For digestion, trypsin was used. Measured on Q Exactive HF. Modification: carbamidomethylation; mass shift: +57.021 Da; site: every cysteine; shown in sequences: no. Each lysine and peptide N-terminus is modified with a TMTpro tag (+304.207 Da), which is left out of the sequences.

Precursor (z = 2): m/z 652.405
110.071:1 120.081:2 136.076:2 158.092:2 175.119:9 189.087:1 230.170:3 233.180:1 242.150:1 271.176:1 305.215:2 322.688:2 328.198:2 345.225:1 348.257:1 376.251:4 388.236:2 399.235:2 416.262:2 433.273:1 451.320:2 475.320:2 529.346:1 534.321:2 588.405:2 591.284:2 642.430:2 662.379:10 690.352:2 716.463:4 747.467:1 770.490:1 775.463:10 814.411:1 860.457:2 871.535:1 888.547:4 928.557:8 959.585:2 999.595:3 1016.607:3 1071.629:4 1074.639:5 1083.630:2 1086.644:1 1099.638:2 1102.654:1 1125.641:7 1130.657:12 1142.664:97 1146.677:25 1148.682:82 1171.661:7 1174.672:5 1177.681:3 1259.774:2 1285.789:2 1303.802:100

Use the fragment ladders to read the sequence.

For precursor m/z 652.405 and charge 2+: neutral mass 1302.795 Da.

y series | from C-terminus | start H2O + H+ (19.018):
y1 175.119: +156.101 = R
y3 345.225: +170.106 = perhaps A + V, or G + L/I (order unknown)
y4 416.262: +71.037 = A
y5 529.346: +113.084 = L/I
y6 642.430: +113.084 = L/I
y7 770.490: +128.060 = Q
y8 871.535: +101.045 = T
y9 928.557: +57.022 = G
The gap from the last y ion to the whole peptide (MH+) is 375.25, which corresponds to A with the terminal +304.21

b series, N-terminal end first, starting from the mass of a proton (1.007):
b1 376.251: +375.244 = A with the terminal +304.21
b2 433.273: +57.022 = G
b3 534.321: +101.048 = T
b4 662.379: +128.058 = Q
b5 775.463: +113.084 = L/I
b6 888.547: +113.084 = L/I
b7 959.585: +71.038 = A
b8 1016.607: +57.022 = G
MH+ - H2O - last b ion: 269.19 = perhaps L/I + R (order unknown)

The complement of y 175.119 lies 113.08 from b 1016.607: L/I

The peptide AGTQLLAGLR is the match, with a theoretical mass of 1302.794 Da. The ladders do not distinguish L from I.

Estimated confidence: 99%
Identified fragments:
  175.12 y1
  345.23 y3
  416.26 y4
  529.35 y5
  642.43 y6
  770.49 y7
  871.54 y8
  928.56 y9
  376.25 b1
  433.27 b2
  534.32 b3
  662.38 b4
  775.46 b5
  888.55 b6
  959.59 b7
  1016.61 b8
  158.09 y1-NH3
  271.18 y2-NH3
  328.20 y3-NH3
  399.24 y4-NH3
  348.26 a1
  747.47 a5
  1303.80 precursor
  305.22 whole tag
Probable second peptide in the scan: LGLQYSQGLVSGSNAR, charge 3, m/z 652.03; its peaks: b2 475.32, b3 588.41, y6 591.28, y7 690.35, b4 716.46, y9 860.46